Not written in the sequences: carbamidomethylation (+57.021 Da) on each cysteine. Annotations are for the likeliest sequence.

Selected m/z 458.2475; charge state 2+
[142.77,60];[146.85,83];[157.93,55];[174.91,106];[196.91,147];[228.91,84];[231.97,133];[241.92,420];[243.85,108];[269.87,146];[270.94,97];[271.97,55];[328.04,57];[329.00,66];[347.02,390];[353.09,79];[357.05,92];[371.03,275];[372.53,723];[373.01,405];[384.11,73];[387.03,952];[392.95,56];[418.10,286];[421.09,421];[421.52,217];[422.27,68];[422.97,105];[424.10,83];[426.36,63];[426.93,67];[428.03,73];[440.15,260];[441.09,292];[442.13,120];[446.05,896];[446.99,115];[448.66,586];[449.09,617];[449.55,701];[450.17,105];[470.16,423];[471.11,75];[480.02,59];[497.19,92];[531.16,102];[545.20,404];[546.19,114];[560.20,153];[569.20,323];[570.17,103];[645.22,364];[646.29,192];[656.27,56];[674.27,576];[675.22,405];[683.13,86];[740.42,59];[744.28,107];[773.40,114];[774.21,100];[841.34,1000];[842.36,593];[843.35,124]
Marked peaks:
y1 +R: 174.91
y2 +G: 231.97
y3 +N(+0.98): 347.02
y4 +V: 446.05
y5 +V: 545.20
y6 +E: 674.27
y7 +V: 773.40
y7^2: 387.03
b3 +AAV: 241.92
b4 +E: 371.03
b5 +V: 470.16
b6 +V: 569.20
y1-NH3: 157.93
y3-H2O: 329.00
y4-H2O: 428.03
b4-H2O: 353.09
precursor-H2O^2: 449.09
y4 M+1: 446.99
b5 M+1: 471.11
y5 M+1: 546.19
b6 M+1: 570.17
What it could be:
* AAVEVVN(+0.98)GR (confident)
Chemical formula: C38H66N12O14 | Theoretical neutral mass: 914.4821 Da | Matched intensity: 41% | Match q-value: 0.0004 | Observed mass: 914.480 Da

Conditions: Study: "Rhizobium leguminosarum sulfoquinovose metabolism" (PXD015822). This one is from Rhizobium cf. leguminosarum. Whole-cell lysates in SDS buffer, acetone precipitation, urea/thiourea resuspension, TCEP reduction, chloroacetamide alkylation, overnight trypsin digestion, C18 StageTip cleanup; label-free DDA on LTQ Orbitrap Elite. Recorded for this sample: material: whole cell lysate; treatment: sulfoquinovose. Enzymatic digestion was performed using trypsin. Which instrument and fragmentation? LTQ Orbitrap Elite and CID. Low-resolution MS/MS; allow 0.5 m/z on fragment masses.